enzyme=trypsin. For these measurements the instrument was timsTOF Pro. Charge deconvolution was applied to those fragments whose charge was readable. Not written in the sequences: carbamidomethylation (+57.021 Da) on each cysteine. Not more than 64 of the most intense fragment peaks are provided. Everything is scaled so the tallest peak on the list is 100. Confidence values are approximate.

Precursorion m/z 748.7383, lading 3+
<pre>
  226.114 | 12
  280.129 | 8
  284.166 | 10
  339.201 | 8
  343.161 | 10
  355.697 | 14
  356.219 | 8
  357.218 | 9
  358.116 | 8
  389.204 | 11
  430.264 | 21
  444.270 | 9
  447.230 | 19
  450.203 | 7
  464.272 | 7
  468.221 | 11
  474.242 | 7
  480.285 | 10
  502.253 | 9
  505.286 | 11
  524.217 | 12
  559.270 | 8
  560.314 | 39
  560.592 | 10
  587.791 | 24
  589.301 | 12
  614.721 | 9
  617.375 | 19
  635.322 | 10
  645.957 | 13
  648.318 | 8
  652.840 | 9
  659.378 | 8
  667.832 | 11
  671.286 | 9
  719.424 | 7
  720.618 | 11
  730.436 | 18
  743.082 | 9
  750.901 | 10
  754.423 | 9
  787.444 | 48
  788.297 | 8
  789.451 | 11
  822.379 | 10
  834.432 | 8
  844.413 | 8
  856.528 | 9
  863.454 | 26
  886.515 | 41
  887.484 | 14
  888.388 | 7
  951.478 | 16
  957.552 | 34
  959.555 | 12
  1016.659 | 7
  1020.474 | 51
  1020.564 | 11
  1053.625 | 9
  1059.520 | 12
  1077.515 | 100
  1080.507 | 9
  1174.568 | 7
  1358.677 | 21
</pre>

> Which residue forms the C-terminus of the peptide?
Lysine [K].

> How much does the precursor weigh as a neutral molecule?
Subtract 1.00728 from the m/z and multiply the result by 3: 2243.193 Da.

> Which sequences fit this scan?
1. RVTFLCGDAGPLAVGAVIYHK: 99%

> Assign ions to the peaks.
  1077.515 b10+
  1020.474 b9+
  787.444 y7+
  886.515 y8+
  560.314 y4+
  957.552 y9+
  587.791 b11++
  1358.677 b13+
  447.230 y3+
  617.375 b5+
  730.436 y6+
  1059.520 b10-H2O+
  389.204 b6++
  635.322 b12-H2O++
  357.218 b3+
  1053.625 y10-NH3+
  659.378 y5+
  339.201 internal AGPL
  834.432 b7+
  1174.568 b11+

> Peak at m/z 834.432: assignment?
It is b7+ at m/z 834.432: the first 7 residues (RVTFLCG), charge 1+.